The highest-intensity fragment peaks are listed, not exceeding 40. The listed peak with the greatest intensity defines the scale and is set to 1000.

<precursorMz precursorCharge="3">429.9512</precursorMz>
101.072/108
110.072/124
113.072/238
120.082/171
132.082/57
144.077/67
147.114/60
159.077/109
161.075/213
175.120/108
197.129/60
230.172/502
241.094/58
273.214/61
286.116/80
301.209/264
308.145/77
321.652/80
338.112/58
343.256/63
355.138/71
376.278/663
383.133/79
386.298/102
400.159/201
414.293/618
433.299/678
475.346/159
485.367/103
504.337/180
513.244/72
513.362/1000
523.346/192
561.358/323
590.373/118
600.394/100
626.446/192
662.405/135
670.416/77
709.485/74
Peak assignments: 159.08 is internal TG, 230.17 is intact tag, 273.21 is a1, 301.21 is b1, 376.28 is y1, 386.30 is a2, 414.29 is b2, 433.30 is y2, 485.37 is a3, 504.34 is y3, 513.36 is b3, 561.36 is y4, 626.45 is b4, 662.41 is y5, 709.49 is b5-H2O
ID: [TMT6plex]-AIVITGAGK[TMT6plex] (prob. 99%)
Elemental formula: C53[13C]8H108N12[15N]2O15
Error: -0.8 ppm
Intensity explained: 65%
Cleavages seen: 8 of 8
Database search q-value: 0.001
From protein: 3-hydroxyacyl-CoA dehydrogenase (H16_A1526, Q0KBG3)
Position in protein: 47-55
Taxon: Cupriavidus necator
Precursor neutral mass: 1286.832 Da
Residues the ladder does not order: none

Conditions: This one is from Cupriavidus necator H16. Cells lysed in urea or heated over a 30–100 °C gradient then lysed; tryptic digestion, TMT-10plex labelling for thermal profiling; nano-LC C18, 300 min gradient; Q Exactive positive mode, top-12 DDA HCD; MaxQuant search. Experimental condition: strain: H16; material: cells. Peptides were generated by digestion with trypsin. Recorded on Q Exactive. These are deconvoluted peaks, so an ion of higher charge, the precursor included, can appear at its 1+ m/z.